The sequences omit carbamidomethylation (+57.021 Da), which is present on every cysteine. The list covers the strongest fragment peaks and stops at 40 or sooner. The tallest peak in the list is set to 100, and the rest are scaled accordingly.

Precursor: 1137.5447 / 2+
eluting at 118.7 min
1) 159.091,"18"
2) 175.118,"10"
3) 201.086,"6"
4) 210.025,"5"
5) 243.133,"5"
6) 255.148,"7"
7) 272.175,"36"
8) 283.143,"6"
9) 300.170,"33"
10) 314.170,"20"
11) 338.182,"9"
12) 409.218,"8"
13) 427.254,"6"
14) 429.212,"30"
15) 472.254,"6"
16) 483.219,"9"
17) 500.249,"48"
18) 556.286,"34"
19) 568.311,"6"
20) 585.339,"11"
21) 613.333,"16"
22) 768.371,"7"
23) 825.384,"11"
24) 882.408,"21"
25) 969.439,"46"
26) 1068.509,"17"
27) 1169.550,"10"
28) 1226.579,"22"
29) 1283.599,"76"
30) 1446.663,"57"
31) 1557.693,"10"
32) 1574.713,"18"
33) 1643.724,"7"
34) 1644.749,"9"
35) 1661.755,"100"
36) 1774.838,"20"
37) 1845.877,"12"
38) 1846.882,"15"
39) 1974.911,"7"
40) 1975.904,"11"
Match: WLEAISQYGGTVSGGPDFAYR (high, 99%)
Elemental formula: C104H148N26O32; Precursor error: -0.2 ppm; Cleavages seen: 18 of 20; Source protein: PvdL (pvdL, Q9I157); Protein positions: 252-272; Taxon: Pseudomonas aeruginosa
Peak assignments:
imm(W): 159.091
y1: 175.118
EA internal: 201.086
LE internal: 243.133
a2: 272.175
b2: 300.170
LEA internal: 314.170
y2: 338.182
y3: 409.218
LEAI internal: 427.254
b3: 429.212
a4: 472.254
b4: 500.249
y4: 556.286
a5: 585.339
b5: 613.333
y6: 768.371
y7: 825.384
y8: 882.408
y9: 969.439
y10: 1068.509
y11: 1169.550
y12: 1226.579
y13: 1283.599
y14: 1446.663
y15-NH3: 1557.693
y15: 1574.713
y16: 1661.755
y17: 1774.838
y18: 1845.877
y18+i: 1846.882
y19: 1974.911
y19+i: 1975.904

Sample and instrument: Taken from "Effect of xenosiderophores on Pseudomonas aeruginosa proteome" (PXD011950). Biological source: Pseudomonas aeruginosa PAO1. The study asks how Pseudomonas aeruginosa changes its proteome when it senses siderophores made by other microbes (xenosiderophores). PAO1 was grown under iron starvation with or without different xenosiderophores, and cell lysates were analysed by shotgun proteomics in biological triplicates. The sample: strain: PAO1; material: cell lysate; medium: iron-starvation medium. The peptides come from proteins digested with trypsin. Acquisition was done on Q Exactive.